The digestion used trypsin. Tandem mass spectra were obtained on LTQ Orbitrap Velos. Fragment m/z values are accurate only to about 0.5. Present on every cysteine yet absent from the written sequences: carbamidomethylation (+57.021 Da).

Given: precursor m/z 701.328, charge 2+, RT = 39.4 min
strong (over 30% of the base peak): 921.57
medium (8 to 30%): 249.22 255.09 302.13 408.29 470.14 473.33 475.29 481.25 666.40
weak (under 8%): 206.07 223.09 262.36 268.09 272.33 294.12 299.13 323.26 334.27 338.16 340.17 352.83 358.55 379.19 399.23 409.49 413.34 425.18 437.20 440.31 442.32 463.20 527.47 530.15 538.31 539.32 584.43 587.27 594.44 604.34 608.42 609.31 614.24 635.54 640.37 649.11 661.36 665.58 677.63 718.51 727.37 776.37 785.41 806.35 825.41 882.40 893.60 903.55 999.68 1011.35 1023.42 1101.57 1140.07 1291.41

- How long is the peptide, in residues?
  It has 12 residues.

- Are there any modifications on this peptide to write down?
  No, none to report.

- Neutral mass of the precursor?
  Result 1400.641 Da; calc: (m/z − 1.00728) × 2.

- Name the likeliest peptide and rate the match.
  DEVHPYGEATQR [99%]

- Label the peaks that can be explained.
  y8	921.57
b4	481.25
y4	475.29
y6	661.36
y5-NH3	587.27
y5	604.34
y8-H2O	903.55
b4-H2O	463.20
y7-H2O	806.35

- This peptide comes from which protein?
  Glucose-6-phosphate 1-dehydrogenase (g6pdh, A2CIK6), residues 421 to 432.